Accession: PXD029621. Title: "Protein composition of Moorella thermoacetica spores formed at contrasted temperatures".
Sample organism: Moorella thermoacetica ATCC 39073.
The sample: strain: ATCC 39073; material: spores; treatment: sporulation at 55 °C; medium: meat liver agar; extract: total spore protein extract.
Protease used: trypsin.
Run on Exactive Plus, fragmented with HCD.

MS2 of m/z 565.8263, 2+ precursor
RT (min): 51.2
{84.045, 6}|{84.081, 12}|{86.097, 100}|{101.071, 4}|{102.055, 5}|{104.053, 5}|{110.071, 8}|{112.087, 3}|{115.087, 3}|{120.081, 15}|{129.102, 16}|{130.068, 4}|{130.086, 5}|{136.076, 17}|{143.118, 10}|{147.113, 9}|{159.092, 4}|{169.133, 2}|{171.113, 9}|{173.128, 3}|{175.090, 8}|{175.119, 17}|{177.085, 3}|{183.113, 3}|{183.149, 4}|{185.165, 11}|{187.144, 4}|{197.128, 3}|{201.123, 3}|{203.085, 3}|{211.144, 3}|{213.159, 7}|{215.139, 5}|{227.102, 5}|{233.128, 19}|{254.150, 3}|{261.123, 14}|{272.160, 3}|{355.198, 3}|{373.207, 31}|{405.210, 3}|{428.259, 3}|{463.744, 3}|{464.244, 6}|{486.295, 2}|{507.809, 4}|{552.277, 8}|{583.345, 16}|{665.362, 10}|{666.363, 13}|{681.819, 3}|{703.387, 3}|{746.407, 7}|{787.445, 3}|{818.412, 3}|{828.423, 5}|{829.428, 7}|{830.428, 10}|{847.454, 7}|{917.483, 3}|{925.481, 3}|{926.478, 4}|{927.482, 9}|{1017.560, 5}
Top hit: LGLTYPLPEK
Est. probability: 99%
Elemental formula: C54H87N11O15
Theoretical neutral mass: 1129.6383 Da
Mass error: -0.2 ppm
Bond coverage: 8 of 9
Explained peaks:
immonium L/I	86.097
y3	373.207
internal YP-CO	233.128
immonium Y	136.076
y5	583.345
y1-H2O	129.102
internal YP	261.123
immonium K-NH3	84.081
a2	143.118
y7-NH3	830.428
b2	171.113
y1	147.113
y7	847.454
y6	746.407
immonium E-H2O	84.045
internal LT	215.139
internal PE	227.102
y1-NH3	130.086
y9	1017.560
immonium E	102.055
internal PL-CO	183.149
internal LT-CO	187.144
internal LT-H2O	197.128
internal GLT	272.160
internal GLT-H2O	254.150
internal PL	211.144
y3-H2O	355.198
y4	486.295